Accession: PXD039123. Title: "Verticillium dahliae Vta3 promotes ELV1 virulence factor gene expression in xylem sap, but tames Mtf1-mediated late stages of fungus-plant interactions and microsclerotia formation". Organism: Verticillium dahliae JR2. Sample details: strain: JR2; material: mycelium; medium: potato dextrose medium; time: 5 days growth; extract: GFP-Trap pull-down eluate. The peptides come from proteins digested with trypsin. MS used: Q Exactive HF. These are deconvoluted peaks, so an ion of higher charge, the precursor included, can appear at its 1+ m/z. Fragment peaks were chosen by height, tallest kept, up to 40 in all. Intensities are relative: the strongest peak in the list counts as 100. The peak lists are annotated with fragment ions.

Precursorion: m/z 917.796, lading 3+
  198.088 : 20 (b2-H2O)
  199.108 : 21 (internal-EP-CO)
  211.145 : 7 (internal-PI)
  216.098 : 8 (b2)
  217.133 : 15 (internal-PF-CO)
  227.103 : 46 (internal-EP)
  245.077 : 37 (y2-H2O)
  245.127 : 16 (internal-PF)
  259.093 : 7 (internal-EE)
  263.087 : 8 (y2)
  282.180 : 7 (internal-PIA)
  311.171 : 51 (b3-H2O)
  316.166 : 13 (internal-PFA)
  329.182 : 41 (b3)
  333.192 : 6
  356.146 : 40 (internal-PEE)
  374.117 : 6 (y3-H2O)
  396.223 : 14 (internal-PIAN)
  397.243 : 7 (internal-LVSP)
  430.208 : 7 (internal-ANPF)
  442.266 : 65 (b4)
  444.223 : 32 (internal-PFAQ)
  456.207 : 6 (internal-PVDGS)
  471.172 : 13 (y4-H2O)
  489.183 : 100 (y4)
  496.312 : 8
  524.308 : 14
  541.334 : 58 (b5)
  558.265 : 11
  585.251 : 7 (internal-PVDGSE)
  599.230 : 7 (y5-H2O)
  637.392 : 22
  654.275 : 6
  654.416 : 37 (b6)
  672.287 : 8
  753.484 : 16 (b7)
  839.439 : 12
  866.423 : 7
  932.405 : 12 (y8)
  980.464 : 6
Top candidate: [+57.0215]-GTLLVLVSPVDGSEPIANPFAQPEED - 40%